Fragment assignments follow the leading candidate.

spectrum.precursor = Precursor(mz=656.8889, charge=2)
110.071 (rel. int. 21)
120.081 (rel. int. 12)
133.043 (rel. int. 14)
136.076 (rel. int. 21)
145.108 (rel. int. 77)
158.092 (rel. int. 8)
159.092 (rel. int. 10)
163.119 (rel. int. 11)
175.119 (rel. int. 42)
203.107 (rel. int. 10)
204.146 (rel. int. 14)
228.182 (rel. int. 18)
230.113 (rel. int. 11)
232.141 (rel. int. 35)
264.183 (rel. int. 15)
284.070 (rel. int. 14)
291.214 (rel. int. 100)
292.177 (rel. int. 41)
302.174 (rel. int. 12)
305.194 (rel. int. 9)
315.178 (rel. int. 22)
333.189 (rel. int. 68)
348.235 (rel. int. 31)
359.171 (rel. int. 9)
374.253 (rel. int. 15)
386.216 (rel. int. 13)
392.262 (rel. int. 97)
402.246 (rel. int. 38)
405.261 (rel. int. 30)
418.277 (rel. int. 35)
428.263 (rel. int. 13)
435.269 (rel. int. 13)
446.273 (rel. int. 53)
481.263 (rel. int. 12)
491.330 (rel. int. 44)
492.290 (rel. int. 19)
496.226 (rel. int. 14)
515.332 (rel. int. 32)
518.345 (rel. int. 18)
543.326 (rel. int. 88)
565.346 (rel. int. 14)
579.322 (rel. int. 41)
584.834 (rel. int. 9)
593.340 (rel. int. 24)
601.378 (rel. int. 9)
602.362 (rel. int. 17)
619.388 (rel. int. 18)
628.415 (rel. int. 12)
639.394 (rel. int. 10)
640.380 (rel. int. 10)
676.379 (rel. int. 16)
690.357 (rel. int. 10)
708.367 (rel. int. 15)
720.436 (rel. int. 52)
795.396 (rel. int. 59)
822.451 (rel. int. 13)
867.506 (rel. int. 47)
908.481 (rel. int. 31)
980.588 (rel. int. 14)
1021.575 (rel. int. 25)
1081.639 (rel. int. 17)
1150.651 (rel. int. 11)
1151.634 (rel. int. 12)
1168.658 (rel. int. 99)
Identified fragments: 120.081 = immonium F; 145.108 = whole tag; 204.146 = a1; 230.113 = internal TQ; 232.141 = b1; 291.214 = y1; 305.194 = a2; 315.178 = b2-H2O; 333.189 = b2; 374.253 = y2-H2O; 392.262 = y2; 418.277 = a3; 428.263 = b3-H2O; 446.273 = b3; 491.330 = y3; 565.346 = a4; 593.340 = b4; 601.378 = y4-H2O; 602.362 = y4-NH3; 619.388 = y4; 676.379 = b5-H2O; 720.436 = y5; 822.451 = b6; 867.506 = y6; 980.588 = y7; 1081.639 = y8
Best match: [iTRAQ4plex]-STLFTQVTK[iTRAQ4plex]
Match confidence: almost certain
Monoisotopic mass: 1311.7642 Da; Intensity explained: 48%; Bonds covered: 8 of 8; Measured neutral mass: 1311.763 Da; Order taken from the database: none

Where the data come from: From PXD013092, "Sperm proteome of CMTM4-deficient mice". Source species: Mus musculus. Recorded for this sample: material: sperm; itraq mix: Cmtm4 knockout and wild type. The enzyme used for digestion was trypsin. MS used: Q Exactive.